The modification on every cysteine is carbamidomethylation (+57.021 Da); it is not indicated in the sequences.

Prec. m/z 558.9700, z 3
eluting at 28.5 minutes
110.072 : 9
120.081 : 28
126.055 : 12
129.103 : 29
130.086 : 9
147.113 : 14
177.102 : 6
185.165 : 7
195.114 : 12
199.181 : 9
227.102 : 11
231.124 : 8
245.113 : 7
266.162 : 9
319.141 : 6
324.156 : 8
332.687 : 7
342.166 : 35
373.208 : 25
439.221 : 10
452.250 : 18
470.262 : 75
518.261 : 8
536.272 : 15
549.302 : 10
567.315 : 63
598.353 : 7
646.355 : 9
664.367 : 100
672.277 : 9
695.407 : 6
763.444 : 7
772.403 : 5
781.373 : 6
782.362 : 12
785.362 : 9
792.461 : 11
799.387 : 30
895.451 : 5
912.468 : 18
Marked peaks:
  147.11 y1
  373.21 y3
  470.26 y4
  567.32 y5
  664.37 y6
  332.69 y6^2
  266.16 b2
  177.10 b3^2
  799.39 b7
  912.47 b8
  129.10 y1-18
  130.09 y1-17
  452.25 y4-18
  549.30 y5-18
  646.36 y6-18
  781.37 b7-18
  782.36 b7-17
  895.45 b8-17
  195.11 internal-PP
  227.10 internal-PE
  319.14 internal-NGF
  324.16 internal-PPE
  518.26 internal-PPPPE
  110.07 imm H
  120.08 imm F
Ranking:
- KHSQNGFIVPPPPEK: confident, 99%
Modifications: none
Error: -0.5 ppm
Explained intensity: 77%
Bond coverage: 9 of 14
Protein match: Sorting nexin-1 (SNX1, Q13596)
Taxon: Homo sapiens
Observed mass: 1673.888 Da

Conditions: Biological source: Homo sapiens. Fragmented by HCD.